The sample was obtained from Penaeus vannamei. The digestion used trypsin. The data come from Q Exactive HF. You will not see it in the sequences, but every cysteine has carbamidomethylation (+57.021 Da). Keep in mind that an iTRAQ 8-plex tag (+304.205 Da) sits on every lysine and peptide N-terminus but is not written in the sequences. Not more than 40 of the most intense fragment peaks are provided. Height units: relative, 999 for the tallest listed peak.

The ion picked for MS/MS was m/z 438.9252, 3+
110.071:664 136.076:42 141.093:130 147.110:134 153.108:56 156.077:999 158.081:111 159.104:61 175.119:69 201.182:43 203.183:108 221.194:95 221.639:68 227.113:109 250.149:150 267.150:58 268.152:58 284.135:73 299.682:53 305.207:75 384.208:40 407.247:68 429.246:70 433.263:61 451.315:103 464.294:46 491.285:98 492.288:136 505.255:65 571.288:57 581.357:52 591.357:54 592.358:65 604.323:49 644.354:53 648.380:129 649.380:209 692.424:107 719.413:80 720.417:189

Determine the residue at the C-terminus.
R, arginine.

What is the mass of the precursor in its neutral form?
Using (m/z − 1.00728) × 3, the mass is 1313.754 Da.

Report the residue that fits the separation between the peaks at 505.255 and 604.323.
Delta = 99.068; match: valine (V) (residue mass 99.068).

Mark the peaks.
110.07 immonium H, 250.15 b2^2, 175.12 y1, 221.64 b1^2, 505.26 y5, 299.68 b3^2, 604.32 y6

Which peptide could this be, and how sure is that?
HGVLVGAAMR [99%]

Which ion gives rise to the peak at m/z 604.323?
Assignment for m/z 604.323: y6, i.e. the last 6 residues (VGAAMR), charge 1+.

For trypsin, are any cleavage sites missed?
Missed sites: 0.

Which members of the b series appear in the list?
b1, b2 and b3.